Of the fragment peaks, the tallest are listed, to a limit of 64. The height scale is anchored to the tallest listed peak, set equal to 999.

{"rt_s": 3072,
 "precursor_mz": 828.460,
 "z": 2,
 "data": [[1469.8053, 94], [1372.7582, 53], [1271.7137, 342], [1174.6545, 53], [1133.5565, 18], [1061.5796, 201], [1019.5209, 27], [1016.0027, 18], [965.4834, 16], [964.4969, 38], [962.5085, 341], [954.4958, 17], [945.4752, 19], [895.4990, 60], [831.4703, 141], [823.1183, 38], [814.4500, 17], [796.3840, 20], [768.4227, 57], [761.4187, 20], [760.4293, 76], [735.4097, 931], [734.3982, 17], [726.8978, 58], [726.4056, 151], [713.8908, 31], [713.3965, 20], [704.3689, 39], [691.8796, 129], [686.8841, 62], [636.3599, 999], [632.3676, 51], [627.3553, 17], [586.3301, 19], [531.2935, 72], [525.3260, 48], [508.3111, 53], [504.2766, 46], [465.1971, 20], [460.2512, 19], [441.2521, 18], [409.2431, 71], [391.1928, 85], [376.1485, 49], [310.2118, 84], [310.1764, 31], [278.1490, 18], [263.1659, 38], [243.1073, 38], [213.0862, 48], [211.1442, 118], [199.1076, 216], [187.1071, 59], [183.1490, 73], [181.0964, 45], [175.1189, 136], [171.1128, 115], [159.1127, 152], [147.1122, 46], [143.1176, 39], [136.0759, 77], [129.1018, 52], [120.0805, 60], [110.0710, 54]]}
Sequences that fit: {"SVPTPLVMAQKISER": "secure, 99%"}
Modifications: none
Monoisotopic mass: 1654.9076 Da
Share of listed intensity explained: 80%
Protein: Proline and serine-rich protein 2 (PROSER2, Q86WR7)
Location: 190-204
Species: Homo sapiens
Fragment assignments:
175.1189,y1
391.1928,y3
504.2766,y4
632.3676,y5
760.4293,y6
831.4703,y7
962.5085,y8
1061.5796,y9
531.2935,y9++
1174.6545,y10
1271.7137,y11
636.3599,y11++
1372.7582,y12
686.8841,y12++
1469.8053,y13
735.4097,y13++
187.1071,b2
945.4752,y8-NH3
627.3553,y11-H2O++
726.4056,y13-H2O++
726.8978,y13-NH3++
159.1127,a2
171.1128,internal PT-CO
181.0964,internal PT-H2O
183.1490,internal PL-CO
199.1076,internal PT
211.1442,internal PL
310.2118,internal PLV
409.2431,internal PTPL
441.2521,internal PLVM
508.3111,internal PTPLV

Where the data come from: Organism(s): Homo sapiens. The digesting enzyme was trypsin. Fragmentation | HCD.